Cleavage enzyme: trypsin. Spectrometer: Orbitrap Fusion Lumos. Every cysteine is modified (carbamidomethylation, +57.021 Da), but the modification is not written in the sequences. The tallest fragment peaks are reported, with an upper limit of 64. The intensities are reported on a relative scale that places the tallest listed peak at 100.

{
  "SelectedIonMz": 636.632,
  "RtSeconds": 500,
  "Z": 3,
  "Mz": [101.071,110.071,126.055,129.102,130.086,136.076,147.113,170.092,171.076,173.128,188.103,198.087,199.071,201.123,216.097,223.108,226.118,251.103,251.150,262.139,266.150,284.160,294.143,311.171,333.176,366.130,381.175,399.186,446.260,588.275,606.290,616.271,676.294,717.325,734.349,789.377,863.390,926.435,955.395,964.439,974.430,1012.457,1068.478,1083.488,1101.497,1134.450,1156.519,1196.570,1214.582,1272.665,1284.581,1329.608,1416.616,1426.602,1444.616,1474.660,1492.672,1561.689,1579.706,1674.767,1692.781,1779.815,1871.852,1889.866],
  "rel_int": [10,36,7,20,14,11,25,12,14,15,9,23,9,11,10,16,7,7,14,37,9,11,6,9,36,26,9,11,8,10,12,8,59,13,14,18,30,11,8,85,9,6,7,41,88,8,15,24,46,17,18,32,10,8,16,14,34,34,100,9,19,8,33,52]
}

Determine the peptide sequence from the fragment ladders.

Precursor at m/z 636.632 and 3+, hence neutral mass 1906.874 Da.

Beginning at water plus a proton (19.018), read the y ions from the C-terminus:
y1 147.113: +128.095 = K
y2 262.139: +115.026 = D
y3 333.176: +71.037 = A
y4 446.260: +113.084 = L/I
y5 606.290: +160.030 = C(+57.02)
y6 734.349: +128.059 = Q
y7 863.390: +129.041 = E
y8 964.439: +101.049 = T
y9 1101.497: +137.058 = H
y10 1214.582: +113.085 = L/I
y11 1329.608: +115.026 = D
y12 1492.672: +163.064 = Y
y13 1579.706: +87.034 = S
y14 1692.781: +113.075 = L/I
y15 1779.815: +87.034 = S
Mass difference, last y ion to MH+: 128.07 = Q

Peptide match QSISYDLHTEQCIADK; calc. mass 1906.873 Da. Telling L from I takes more than these masses.

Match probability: 99%
Peaks accounted for:
| m/z | ion |
|---|---|
| 147.113 | y1 |
| 262.139 | y2 |
| 333.176 | y3 |
| 446.260 | y4 |
| 606.290 | y5 |
| 734.349 | y6 |
| 863.390 | y7 |
| 964.439 | y8 |
| 1101.497 | y9 |
| 1214.582 | y10 |
| 1329.608 | y11 |
| 1492.672 | y12 |
| 1579.706 | y13 |
| 1692.781 | y14 |
| 1779.815 | y15 |
| 216.097 | b2 |
| 129.102 | y1-18 |
| 130.086 | y1-17 |
| 588.275 | y5-18 |
| 717.325 | y6-17 |
| 1083.488 | y9-18 |
| 1196.570 | y10-18 |
| 1474.660 | y12-18 |
| 1561.689 | y13-18 |
| 1674.767 | y14-18 |
| 198.087 | b2-18 |
| 199.071 | b2-17 |
| 311.171 | b3-18 |
| 399.186 | b4-17 |
| 676.294 | b6-18 |
| 789.377 | b7-18 |
| 926.435 | b8-18 |
| 1156.519 | b10-18 |
| 1284.581 | b11-18 |
| 1444.616 | b12-18 |
| 101.071 | a1 |
| 188.103 | a2 |
| 173.128 | SI-28 internal |
| 201.123 | SI internal |
| 223.108 | SY-28 internal |
| 251.103 | SY internal |
| 251.150 | LH internal |
| 366.130 | SYD internal |
| 110.071 | Imm-H |
| 136.076 | Imm-Y |